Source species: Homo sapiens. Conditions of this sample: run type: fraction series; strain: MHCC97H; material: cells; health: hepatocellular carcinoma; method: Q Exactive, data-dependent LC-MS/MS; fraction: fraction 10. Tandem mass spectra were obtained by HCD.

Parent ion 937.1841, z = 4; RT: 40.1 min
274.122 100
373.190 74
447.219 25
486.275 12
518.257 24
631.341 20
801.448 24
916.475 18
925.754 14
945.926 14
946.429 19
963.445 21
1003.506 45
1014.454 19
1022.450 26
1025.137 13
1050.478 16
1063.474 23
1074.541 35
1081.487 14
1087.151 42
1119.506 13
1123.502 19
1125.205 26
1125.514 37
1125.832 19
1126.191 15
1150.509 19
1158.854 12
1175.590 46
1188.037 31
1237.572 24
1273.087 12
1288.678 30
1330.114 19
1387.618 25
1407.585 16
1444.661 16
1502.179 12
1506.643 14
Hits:
* C(cam)IVLADADLDNAVEFAHHGVFYHQGQC(cam)C(cam)IAASR via the M+1 peak: highly likely, 90%
Mods: carbamidomethylation on C1, carbamidomethylation on C27 and carbamidomethylation on C28
Monoisotopic mass: 3743.7032 Da
Intensity explained: 49%
Bonds covered: 15 of 32
Protein match: Aldehyde dehydrogenase 1A1 (ALDH1A1, P00352)
Precursor neutral mass: 3744.707 Da (M+1 peak)
Order not fixed by the main ion series: C1-I2, A7-L9, F15-A16, H18-H23, G25-R33
Interpreted peaks: 274.122 = b2 | 373.190 = b3 | 486.275 = b4 | 945.926 = y16++ | 946.429 = y16++ isotope | 1014.454 = y17++ | 1022.450 = y9 | 1025.137 = y27+++ | 1063.474 = y28+++ | 1087.151 = y29+++ | 1123.502 = y19++ | 1150.509 = y10 | 1188.037 = y20++ | 1237.572 = y21++ | 1273.087 = y22++ | 1330.114 = y23++ | 1387.618 = y24++